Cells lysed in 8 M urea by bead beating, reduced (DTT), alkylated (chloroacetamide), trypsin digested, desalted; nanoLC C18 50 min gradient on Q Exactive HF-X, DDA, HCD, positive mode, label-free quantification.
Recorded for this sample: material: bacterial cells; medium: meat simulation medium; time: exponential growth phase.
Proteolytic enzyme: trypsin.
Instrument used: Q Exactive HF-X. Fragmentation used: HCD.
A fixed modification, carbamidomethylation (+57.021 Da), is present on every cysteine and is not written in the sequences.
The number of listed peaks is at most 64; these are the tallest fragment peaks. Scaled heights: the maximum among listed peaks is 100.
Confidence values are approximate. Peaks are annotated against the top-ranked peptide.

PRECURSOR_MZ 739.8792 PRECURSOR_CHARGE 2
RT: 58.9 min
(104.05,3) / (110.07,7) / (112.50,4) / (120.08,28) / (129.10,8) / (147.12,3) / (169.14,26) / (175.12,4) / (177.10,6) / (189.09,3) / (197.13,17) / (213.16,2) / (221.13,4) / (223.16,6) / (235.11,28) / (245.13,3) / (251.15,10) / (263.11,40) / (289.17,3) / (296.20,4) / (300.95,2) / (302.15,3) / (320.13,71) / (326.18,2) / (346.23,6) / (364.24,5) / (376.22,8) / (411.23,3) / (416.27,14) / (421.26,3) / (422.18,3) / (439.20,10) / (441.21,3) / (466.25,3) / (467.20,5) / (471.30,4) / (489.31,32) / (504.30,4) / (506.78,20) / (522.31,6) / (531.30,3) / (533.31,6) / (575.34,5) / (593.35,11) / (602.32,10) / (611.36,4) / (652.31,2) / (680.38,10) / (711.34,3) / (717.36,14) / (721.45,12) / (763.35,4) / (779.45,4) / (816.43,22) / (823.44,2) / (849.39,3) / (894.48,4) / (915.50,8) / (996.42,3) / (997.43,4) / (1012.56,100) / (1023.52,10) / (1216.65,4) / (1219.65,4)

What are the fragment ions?
mz,ion
175.12,y1 +R
416.27,y4 +LGA
531.30,y5 +D
717.36,y7 +DA
816.43,y8 +V
915.50,y9 +V
1012.56,y10 +P
506.78,y10(2+)
1216.65,y12 +GF
263.11,b2 +DF
320.13,b3 +G
467.20,b4 +F
235.11,a2
439.20,a4
169.14,internal-PV-CO
197.13,internal-PV
245.13,internal-FP
296.20,internal-PVV
302.15,internal-GFP
411.23,internal-PVVD
120.08,immonium F

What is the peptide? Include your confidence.
- DFGFPVVDADLGAR (confident)